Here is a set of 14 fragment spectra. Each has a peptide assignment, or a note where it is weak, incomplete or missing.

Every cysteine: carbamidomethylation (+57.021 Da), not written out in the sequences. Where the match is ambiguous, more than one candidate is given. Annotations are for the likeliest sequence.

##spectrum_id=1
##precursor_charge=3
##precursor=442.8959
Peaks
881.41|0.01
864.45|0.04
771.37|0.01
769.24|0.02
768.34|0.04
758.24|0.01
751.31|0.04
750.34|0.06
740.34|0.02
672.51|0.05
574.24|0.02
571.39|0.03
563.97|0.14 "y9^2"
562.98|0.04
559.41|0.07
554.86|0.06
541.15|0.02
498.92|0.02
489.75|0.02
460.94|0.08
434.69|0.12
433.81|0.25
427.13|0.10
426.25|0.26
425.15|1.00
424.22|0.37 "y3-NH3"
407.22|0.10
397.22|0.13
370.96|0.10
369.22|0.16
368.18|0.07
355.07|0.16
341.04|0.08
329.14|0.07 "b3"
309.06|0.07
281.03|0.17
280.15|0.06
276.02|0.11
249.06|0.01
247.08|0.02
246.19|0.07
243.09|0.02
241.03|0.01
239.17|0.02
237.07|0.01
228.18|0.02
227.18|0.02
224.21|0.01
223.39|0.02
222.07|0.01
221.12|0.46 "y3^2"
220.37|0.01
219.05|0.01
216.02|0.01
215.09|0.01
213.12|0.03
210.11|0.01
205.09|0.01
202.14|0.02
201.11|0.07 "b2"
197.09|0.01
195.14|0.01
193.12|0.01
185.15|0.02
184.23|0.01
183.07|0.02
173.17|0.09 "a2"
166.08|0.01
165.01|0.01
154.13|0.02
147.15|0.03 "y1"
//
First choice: LSKDINTNM[Oxidation]FK
Match probability: 80%

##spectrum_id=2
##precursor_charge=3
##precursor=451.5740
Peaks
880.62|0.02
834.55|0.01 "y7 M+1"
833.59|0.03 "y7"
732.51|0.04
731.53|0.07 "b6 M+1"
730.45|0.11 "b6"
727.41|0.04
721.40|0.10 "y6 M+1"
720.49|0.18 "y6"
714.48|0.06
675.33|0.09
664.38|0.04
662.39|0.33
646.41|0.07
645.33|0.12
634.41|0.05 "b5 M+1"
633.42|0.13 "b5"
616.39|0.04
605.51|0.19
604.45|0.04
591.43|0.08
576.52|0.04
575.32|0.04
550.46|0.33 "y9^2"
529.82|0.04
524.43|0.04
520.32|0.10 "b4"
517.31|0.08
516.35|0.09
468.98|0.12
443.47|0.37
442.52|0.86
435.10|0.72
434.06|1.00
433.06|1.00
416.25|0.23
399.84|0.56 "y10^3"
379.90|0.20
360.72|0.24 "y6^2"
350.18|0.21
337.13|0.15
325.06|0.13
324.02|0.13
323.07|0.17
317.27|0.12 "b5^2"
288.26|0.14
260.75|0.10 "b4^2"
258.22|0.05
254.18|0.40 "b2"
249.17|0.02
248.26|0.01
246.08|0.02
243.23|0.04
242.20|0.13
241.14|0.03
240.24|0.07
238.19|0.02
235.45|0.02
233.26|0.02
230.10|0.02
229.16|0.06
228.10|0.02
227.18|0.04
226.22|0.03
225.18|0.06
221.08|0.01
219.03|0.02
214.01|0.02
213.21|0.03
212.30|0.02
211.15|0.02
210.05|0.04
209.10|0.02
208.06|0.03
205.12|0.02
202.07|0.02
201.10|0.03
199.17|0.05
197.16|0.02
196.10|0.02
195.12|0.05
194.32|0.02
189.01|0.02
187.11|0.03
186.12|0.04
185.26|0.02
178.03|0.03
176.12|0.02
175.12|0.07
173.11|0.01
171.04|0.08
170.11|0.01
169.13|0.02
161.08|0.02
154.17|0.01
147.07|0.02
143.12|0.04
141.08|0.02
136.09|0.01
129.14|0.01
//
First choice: RPHELPNTNFK
Match probability: 90%
Mods: none

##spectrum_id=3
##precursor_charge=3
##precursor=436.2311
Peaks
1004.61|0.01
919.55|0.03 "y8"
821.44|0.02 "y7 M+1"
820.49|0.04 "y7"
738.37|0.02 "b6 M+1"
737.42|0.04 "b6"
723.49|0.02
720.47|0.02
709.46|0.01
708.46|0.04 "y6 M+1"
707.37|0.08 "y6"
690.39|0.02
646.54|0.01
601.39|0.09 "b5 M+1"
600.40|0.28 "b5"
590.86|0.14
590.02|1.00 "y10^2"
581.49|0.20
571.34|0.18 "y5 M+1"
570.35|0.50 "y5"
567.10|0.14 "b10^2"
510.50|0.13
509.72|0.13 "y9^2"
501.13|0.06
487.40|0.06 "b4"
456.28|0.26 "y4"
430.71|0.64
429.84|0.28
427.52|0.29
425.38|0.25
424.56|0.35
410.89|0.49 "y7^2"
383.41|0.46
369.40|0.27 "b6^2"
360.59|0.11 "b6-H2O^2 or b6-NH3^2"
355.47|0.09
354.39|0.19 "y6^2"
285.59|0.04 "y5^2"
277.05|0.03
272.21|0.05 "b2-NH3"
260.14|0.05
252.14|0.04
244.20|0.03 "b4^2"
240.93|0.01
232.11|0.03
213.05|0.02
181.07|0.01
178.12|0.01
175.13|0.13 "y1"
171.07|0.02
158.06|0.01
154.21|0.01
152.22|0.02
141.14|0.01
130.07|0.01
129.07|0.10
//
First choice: KCVVIHNGSHR
Match probability: 99%
Mods: only the fixed ones

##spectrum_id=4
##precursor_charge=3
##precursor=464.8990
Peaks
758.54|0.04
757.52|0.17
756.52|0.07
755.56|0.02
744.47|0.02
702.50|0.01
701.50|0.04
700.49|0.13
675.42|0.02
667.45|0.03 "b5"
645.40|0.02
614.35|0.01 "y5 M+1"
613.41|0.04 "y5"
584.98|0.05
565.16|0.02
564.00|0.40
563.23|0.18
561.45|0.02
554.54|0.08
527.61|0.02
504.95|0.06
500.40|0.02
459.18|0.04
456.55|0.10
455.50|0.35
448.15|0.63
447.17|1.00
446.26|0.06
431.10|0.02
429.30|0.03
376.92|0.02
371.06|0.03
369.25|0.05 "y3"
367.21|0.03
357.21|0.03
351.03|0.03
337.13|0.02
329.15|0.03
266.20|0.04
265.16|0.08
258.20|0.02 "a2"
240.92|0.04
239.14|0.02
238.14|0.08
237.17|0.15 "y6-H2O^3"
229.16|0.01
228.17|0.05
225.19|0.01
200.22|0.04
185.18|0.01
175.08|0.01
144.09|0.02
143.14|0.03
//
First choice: WVHMIIDEGHR
Match probability: 90%
Mods: none

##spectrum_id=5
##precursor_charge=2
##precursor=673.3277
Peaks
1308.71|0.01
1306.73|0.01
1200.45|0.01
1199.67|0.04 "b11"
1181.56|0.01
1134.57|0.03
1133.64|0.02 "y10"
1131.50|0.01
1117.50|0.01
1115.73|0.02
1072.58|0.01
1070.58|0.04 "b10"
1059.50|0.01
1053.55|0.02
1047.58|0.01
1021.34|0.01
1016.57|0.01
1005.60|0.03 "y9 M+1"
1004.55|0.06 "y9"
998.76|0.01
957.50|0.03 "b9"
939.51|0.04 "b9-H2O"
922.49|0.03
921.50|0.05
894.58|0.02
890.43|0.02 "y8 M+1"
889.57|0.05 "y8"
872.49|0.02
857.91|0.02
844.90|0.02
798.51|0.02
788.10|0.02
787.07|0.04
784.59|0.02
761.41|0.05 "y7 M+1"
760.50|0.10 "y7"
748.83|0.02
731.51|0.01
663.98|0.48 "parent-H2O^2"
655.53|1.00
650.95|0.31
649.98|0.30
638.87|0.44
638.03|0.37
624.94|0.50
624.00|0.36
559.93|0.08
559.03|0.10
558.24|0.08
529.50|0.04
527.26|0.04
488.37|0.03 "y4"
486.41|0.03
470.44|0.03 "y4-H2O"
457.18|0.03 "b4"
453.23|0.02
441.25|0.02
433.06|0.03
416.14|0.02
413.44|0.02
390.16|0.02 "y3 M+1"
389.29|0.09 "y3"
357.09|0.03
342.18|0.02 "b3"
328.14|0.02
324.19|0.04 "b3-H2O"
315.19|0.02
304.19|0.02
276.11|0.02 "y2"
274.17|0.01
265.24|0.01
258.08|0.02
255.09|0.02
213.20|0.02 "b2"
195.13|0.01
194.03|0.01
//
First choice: [Acetyl]-LGEDEGNTVLEK
Match probability: 99%
Mods: acetylation on the N-terminus

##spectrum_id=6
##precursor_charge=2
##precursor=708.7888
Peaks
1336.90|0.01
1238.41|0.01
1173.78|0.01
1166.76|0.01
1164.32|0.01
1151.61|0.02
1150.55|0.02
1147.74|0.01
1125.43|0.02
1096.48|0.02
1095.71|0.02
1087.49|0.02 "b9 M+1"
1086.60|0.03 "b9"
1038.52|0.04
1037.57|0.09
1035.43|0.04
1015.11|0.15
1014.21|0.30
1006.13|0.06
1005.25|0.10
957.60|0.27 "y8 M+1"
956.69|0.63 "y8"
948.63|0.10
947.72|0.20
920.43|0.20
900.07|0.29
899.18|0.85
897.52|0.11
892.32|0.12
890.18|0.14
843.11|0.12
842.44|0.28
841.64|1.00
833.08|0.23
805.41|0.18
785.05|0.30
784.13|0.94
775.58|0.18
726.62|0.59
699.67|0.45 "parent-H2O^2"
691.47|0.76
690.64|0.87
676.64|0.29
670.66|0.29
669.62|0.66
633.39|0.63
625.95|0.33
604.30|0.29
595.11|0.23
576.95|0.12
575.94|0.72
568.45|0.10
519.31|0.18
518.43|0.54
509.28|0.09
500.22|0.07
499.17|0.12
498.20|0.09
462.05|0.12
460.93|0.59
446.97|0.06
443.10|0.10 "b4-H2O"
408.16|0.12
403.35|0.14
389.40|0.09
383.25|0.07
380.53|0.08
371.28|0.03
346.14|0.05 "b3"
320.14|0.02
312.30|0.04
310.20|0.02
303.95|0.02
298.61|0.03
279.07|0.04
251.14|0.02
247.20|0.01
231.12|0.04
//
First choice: GKCDNCGM[Oxidation]FSPK
Match probability: 90%
Mods: oxidation on M8

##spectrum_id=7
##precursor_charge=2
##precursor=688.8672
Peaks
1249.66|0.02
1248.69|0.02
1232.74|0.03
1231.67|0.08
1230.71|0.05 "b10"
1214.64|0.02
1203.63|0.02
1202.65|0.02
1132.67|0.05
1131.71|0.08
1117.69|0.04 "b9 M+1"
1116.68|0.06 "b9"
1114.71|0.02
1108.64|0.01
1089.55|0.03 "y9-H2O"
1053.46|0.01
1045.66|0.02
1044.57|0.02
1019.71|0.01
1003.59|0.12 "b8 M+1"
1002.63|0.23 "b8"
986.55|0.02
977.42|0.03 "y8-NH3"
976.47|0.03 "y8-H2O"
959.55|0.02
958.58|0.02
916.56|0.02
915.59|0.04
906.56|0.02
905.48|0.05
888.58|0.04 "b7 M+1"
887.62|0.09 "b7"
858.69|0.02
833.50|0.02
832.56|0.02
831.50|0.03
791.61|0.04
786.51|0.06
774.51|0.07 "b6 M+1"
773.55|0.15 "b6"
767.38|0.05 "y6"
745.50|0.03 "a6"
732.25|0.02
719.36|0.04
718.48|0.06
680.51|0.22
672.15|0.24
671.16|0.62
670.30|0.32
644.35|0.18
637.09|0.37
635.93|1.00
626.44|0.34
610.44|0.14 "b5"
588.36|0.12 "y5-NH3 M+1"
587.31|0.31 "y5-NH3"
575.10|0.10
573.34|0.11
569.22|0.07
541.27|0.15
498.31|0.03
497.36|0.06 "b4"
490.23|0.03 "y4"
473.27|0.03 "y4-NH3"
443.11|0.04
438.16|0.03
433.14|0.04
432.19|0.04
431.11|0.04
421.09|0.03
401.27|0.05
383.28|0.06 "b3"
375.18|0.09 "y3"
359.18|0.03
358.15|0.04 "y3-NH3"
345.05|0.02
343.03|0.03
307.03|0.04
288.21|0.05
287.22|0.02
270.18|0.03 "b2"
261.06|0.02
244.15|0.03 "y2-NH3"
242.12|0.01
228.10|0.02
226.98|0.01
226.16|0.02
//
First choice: RLLNLYNDNNK
Match probability: 99%
Mods: none

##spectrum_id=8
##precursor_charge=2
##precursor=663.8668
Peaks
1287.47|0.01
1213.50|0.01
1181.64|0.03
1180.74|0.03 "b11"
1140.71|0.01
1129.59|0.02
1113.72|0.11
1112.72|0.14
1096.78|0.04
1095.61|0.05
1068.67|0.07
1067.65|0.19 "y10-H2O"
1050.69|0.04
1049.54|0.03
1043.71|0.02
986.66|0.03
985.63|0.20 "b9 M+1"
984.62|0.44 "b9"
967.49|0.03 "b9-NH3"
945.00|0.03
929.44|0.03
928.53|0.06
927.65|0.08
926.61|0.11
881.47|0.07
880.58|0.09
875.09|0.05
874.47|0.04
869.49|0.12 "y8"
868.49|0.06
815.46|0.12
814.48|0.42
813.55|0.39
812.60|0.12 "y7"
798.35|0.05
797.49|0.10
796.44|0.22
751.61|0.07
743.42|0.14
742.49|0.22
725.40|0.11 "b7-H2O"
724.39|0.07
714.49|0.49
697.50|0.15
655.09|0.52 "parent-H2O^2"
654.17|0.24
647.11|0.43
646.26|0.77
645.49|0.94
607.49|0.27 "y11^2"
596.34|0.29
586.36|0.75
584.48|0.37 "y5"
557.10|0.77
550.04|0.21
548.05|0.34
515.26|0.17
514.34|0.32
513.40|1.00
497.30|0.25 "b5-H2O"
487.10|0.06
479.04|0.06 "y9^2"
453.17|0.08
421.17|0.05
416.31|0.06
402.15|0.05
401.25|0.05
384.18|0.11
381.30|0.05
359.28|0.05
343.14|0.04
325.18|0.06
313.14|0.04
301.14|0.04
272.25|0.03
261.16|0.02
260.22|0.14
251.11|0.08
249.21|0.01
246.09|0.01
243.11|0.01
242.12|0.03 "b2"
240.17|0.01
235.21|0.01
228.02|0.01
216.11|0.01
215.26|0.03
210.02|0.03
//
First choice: LQESGEVQLPVK
Match probability: 99%
Mods: none

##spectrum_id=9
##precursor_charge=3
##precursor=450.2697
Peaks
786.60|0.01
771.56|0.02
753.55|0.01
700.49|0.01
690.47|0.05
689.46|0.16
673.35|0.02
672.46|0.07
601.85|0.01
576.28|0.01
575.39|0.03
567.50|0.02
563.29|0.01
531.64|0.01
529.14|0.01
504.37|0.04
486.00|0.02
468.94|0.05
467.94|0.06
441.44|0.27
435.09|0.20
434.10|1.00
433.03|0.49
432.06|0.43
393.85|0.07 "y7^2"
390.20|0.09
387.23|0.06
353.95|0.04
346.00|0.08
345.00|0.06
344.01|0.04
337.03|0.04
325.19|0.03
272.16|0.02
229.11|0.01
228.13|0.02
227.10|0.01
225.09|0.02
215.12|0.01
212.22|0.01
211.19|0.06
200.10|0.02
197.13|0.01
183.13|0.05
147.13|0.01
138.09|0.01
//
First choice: SAIYKLSIQGIR
Match probability: 90%
Mods: none

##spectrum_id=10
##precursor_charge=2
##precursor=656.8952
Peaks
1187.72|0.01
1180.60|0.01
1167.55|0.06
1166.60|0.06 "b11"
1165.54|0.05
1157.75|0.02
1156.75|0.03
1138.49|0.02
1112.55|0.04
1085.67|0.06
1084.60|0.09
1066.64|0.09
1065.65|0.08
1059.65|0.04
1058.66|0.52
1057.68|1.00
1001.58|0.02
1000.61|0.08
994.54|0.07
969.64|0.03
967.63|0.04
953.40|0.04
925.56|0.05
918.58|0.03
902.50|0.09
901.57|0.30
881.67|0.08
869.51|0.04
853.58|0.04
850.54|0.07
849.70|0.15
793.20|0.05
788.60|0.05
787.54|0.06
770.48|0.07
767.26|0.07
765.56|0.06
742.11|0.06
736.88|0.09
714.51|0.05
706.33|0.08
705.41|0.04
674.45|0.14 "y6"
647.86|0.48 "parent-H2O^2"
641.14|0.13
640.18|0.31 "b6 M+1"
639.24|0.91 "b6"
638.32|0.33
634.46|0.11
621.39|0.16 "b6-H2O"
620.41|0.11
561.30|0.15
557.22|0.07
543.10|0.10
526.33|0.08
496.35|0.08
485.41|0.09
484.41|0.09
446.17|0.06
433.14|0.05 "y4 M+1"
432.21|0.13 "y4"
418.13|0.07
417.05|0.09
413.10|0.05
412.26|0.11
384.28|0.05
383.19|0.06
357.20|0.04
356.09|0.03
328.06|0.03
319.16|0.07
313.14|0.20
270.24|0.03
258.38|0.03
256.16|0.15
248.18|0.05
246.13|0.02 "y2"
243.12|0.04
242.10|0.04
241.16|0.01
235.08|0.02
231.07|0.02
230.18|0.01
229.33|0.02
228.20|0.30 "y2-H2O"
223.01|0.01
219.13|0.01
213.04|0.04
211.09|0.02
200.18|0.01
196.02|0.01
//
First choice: TPIEVVKNSVVK
Match probability: 85%
Mods: none

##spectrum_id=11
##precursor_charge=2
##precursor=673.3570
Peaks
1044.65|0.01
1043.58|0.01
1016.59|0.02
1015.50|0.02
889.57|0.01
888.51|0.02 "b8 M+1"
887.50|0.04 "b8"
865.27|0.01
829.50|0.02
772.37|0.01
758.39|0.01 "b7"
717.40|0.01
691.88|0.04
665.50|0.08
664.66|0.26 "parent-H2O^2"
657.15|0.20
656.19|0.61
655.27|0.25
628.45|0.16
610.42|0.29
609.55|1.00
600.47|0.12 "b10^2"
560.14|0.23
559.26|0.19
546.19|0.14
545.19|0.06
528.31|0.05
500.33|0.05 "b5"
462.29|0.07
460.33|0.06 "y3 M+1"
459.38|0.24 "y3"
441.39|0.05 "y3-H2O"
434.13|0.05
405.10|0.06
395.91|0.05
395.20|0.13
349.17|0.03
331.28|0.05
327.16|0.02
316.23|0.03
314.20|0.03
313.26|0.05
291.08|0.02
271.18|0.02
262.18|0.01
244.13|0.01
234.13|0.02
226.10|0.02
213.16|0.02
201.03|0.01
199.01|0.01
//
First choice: SLLDAEEERRK
Match probability: 90%
Mods: none

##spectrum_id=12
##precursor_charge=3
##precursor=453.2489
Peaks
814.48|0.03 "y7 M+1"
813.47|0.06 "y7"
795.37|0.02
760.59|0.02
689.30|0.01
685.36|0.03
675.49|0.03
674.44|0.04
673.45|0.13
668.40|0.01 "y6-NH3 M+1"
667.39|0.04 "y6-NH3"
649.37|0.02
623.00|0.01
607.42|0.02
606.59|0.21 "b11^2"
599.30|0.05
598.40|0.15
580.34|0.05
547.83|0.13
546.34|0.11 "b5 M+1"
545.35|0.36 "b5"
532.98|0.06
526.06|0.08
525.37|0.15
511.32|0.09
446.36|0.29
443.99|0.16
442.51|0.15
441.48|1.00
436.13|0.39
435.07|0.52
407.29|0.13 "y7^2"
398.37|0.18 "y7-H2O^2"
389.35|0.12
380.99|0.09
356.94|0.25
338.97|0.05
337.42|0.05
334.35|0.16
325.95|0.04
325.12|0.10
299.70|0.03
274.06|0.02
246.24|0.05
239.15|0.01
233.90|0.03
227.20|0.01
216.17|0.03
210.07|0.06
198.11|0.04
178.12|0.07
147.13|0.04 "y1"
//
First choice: IKESSEIPQQAK
Match probability: 80%

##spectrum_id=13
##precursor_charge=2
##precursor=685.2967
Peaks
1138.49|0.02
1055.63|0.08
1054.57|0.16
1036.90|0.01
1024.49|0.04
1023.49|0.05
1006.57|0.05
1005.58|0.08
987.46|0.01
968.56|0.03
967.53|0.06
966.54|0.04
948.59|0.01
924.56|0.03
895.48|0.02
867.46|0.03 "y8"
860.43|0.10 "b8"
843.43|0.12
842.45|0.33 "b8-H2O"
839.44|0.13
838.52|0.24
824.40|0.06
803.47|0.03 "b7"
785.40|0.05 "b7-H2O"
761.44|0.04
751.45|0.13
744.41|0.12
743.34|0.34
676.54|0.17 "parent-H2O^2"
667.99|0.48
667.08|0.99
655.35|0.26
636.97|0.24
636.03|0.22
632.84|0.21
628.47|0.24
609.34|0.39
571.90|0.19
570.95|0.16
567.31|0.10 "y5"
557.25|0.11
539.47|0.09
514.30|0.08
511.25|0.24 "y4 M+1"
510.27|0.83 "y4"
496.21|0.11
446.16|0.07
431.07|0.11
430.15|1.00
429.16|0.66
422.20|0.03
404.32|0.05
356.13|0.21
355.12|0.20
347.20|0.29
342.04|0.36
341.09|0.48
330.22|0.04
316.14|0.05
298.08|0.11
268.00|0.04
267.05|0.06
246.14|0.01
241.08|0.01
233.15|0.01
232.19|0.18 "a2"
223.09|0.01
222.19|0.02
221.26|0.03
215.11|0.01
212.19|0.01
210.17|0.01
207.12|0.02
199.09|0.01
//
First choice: QMKDGGWGESM[Oxidation]K
Match probability: 70%

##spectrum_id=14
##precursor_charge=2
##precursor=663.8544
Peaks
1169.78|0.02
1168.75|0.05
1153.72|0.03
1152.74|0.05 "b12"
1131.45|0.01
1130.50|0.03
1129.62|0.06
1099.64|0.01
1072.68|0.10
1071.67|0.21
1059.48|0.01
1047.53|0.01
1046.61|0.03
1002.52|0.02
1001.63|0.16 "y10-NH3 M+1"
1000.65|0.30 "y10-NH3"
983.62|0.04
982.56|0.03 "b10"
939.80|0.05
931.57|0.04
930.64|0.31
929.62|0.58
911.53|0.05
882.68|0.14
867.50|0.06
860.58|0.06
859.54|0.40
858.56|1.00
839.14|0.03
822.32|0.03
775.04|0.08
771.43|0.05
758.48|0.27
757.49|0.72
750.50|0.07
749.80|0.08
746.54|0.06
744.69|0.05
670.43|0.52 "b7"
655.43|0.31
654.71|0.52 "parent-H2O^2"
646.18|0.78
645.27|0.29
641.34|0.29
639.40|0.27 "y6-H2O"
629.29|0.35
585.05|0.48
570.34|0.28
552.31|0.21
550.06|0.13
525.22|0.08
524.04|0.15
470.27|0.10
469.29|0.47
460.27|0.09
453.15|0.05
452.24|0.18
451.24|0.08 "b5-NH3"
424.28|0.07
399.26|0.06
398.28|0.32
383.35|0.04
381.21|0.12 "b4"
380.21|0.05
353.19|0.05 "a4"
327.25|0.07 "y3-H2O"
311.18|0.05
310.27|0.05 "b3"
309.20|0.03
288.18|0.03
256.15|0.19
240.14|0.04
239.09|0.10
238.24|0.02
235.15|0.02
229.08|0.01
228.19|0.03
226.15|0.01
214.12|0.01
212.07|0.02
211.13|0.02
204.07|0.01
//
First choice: [Acetyl]-IGPASDSPSKLGR
Match probability: 95%
Mods: acetylation on the N-terminus

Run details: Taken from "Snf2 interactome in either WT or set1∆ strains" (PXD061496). Sampled organism(s): Saccharomyces cerevisiae. The protease used was trypsin. MS used: Orbitrap Fusion. Fragments were measured at unit resolution, so match them within 0.5 m/z.